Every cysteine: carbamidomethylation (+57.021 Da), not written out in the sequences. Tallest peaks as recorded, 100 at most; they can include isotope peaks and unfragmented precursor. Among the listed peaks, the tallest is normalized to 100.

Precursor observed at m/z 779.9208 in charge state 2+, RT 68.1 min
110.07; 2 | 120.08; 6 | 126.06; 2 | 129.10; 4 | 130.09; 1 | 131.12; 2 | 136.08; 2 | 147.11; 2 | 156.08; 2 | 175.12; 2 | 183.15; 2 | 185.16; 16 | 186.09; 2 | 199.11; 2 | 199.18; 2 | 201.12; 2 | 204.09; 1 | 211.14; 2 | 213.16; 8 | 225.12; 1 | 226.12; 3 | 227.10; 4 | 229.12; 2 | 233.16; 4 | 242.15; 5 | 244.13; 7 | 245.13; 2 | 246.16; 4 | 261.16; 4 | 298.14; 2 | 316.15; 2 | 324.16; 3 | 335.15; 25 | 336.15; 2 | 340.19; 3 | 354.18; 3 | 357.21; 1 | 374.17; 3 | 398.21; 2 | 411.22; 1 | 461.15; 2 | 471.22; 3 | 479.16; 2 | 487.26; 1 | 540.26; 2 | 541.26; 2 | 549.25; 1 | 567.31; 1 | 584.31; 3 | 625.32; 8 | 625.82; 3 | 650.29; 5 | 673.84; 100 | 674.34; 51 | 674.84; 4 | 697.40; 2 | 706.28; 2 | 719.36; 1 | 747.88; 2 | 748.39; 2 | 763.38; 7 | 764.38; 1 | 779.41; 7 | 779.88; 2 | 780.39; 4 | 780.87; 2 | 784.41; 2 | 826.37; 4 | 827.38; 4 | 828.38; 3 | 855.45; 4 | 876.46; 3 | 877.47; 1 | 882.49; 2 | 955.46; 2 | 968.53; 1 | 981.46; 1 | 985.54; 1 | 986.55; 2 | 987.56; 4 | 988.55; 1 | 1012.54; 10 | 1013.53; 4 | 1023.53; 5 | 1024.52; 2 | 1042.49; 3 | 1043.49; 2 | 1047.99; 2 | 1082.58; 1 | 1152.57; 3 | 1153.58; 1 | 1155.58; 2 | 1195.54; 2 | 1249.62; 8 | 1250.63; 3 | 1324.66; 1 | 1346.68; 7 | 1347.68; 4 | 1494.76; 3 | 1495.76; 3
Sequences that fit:
#1 VIPPEFILTVDCR: confident
Precursor mass error: +2.9 ppm; Intensity explained: 67%; Taxon: Psylliodes chrysocephalus; Precursor neutral mass: 1557.827 Da; Specificity: one end was not made by the enzyme
Peaks accounted for: 175.12 -> y1, 335.15 -> y2, 549.25 -> y4, 650.29 -> y5, 763.38 -> y6, 876.46 -> y7, 1023.53 -> y8, 1152.57 -> y9, 1249.62 -> y10, 625.32 -> y10++, 1346.68 -> y11, 673.84 -> y11++, 213.16 -> b2, 185.16 -> a2, 183.15 -> int. IP-CO, 199.11 -> int. PE-CO, 201.12 -> int. TV, 211.14 -> int. IP, 227.10 -> int. PE, 233.16 -> int. FI-CO, 261.16 -> int. FI, 298.14 -> int. TVD-H2O, 316.15 -> int. TVD, 324.16 -> int. PPE, 374.17 -> int. PEF, 471.22 -> int. PPEF, 487.26 -> int. PEFI, 697.40 -> int. PPEFIL, 120.08 -> Imm-F, 336.15 -> y2 isotope, 625.82 -> y10++ isotope, 674.34 -> y11++ isotope, 674.84 -> y11++ 2nd isotope, 764.38 -> y6 isotope, 877.47 -> y7 isotope, 1153.58 -> y9 isotope, 1250.63 -> y10 isotope, 1347.68 -> y11 isotope

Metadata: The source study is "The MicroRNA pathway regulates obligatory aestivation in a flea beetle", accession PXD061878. The sample comes from Psylliodes chrysocephalus. Sample conditions: material: whole body, adult females (pool of 4). Digestion was done with trypsin. The peptide ions were fragmented by HCD; the mass spectrometer was Q Exactive.